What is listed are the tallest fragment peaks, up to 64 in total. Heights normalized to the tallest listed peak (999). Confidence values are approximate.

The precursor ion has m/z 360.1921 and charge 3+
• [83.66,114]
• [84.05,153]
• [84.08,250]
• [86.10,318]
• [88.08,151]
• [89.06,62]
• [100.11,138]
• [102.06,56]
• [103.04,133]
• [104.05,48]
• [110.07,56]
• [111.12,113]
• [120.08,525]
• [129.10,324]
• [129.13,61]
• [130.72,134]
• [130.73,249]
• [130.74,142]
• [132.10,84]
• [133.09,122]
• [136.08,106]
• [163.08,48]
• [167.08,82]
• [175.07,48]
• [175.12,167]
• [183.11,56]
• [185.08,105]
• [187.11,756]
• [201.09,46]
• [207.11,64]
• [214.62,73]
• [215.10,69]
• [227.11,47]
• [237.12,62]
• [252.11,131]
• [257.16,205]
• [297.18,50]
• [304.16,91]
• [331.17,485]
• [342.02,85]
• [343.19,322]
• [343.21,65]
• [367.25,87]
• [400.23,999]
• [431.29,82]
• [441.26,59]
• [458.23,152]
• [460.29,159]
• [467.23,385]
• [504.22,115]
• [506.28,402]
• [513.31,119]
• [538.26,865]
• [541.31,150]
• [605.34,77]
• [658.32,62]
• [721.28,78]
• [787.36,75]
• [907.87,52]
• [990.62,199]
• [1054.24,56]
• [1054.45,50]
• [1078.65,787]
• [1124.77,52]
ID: SRSPIAYER - 99%
PTMs: none
Formula: C46H75N15O15
Calculated monoisotopic mass: 1077.5567 Da
Error: -2.1 ppm
Bonds covered: 6 of 8
Protein: DDB1- and CUL4-associated factor 17 (DCAF17, Q5H9S7)
Protein's organism: Homo sapiens
Precursor neutral mass: 1077.554 Da
Order not shown by the fragments: S1-S3
Matched peaks:
| m/z | ion |
|---|---|
| 175.12 | y1 |
| 304.16 | y2 |
| 467.23 | y3 |
| 538.26 | y4 |
| 331.17 | b3 |
| 214.62 | b4++ |
| 541.31 | b5 |
| 227.11 | b2-NH3 |
| 513.31 | a5 |
| 84.05 | immonium E-H2O |
| 86.10 | immonium L/I |
| 102.06 | immonium E |
| 136.08 | immonium Y |

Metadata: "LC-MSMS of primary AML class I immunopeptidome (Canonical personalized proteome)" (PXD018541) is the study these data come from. Source organism: Homo sapiens. Conditions of this sample: material: xenograft tumor from NSG mouse; clinical group: acute myeloid leukemia; extract: MHC class I peptides. Undigested sample; no protease applied. The measurements were made on Q Exactive HF.